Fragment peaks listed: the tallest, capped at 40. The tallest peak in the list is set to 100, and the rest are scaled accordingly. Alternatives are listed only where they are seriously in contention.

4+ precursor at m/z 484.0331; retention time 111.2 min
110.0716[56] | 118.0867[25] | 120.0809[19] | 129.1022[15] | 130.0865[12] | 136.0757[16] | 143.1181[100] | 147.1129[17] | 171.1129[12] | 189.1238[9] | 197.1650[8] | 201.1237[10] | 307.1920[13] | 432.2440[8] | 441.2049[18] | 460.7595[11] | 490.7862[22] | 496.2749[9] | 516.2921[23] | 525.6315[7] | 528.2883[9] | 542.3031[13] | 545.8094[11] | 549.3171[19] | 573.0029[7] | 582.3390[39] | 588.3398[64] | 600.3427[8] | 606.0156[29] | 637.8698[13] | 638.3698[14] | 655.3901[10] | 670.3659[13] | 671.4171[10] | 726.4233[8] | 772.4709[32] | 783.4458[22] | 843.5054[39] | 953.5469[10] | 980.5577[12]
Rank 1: GIGRGTVQALHATGARVVAV [0.99]
Chemical formula: C83H145N29O24
Monoisotopic mass: 1932.1017 Da
Precursor mass error: +0.8 ppm
Explained intensity: 71%
Cleavages seen: 10 of 19
Protein: L-xylulose reductase (DCXR, Q7Z4W1)
Position in protein: 18-37
Taxon: Homo sapiens
Stretches of unproven order: G1-I2, G3-T6, V7-L10, G14-R16
Fragment matches: 110.0716 imm. H, 118.0867 y1, 143.1181 a2, 171.1129 b2, 189.1238 y2, 201.1237 int TV, 490.7862 y10++, 516.2921 b16+++, 542.3031 b6, 545.8094 b11++, 549.3171 b17+++, 582.3390 b18+++, 588.3398 y18+++, 606.0156 b19+++, 637.8698 y13-H2O++, 638.3698 y13-NH3++, 671.4171 y7, 772.4709 y8, 843.5054 y9, 953.5469 b10, 980.5577 y10

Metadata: Derived from Homo sapiens. Sample conditions: method: Q Exactive, LC-MS/MS. The experiment used HCD for fragmentation.